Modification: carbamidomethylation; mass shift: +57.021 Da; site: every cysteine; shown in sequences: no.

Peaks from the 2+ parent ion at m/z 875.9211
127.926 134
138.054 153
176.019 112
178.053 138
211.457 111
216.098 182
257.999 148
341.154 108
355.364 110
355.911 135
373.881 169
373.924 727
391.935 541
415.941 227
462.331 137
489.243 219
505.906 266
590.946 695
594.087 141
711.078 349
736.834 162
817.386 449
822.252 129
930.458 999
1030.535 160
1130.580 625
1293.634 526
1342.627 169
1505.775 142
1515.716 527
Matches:
- NTNQYTVLNVDQAS(fo)R (35%)
Neutral mass: 1749.828 Da
Explained peaks: 216.098 (b2) | 489.243 (y4) | 817.386 (y7) | 930.458 (y8) | 1130.580 (y10) | 1293.634 (y11)

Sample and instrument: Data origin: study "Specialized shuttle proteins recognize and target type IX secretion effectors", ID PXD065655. Derived from Flavobacterium johnsoniae. Enzyme used for proteolysis: trypsin. For these measurements the instrument was Q Exactive Plus. Where isotope peaks gave a fragment's charge, it was converted to its singly charged m/z.